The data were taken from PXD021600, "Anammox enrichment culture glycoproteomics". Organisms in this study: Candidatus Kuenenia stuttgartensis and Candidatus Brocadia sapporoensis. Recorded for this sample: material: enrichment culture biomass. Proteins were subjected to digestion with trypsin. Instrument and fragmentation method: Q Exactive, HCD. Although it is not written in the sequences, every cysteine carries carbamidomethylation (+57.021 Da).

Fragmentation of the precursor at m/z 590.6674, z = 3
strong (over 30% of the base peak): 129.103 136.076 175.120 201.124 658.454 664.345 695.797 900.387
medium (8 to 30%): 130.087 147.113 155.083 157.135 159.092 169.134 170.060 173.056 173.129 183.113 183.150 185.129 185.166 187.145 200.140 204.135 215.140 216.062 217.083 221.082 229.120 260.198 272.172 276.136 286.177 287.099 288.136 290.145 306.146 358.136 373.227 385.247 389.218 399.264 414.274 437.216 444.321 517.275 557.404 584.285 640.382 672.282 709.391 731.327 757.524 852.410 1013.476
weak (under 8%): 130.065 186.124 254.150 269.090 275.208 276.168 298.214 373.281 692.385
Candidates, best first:
1. DIAHFGSGDIVTIAILK	99%
Modified residues: none | Elemental formula: C81H132N20O24 | Matched intensity: 36% | Bond coverage: 11 of 16 | Protein's organism: Kuenenia stuttgartiensis | Observed mass: 1768.980 Da
Fragment matches: 129.103 y1-H2O, 130.087 y1-NH3, 147.113 y1, 187.145 y3^2, 201.124 a2, 229.120 b2, 260.198 y2, 286.177 int TIA, 298.214 int IAI, 373.281 y3, 385.247 int VTIA, 399.264 int TIAI, 437.216 b4, 444.321 y4, 557.404 y5, 584.285 b5, 658.454 y6, 757.524 y7, 900.387 b9, 1013.476 b10
Probably mixed in: FGTIYSDMGMFQVDR (3+, m/z 589.60): 175.120 y1, 290.145 y2, 306.146 b3, 389.218 y3, 517.275 y4, 664.345 y5, 852.410 y7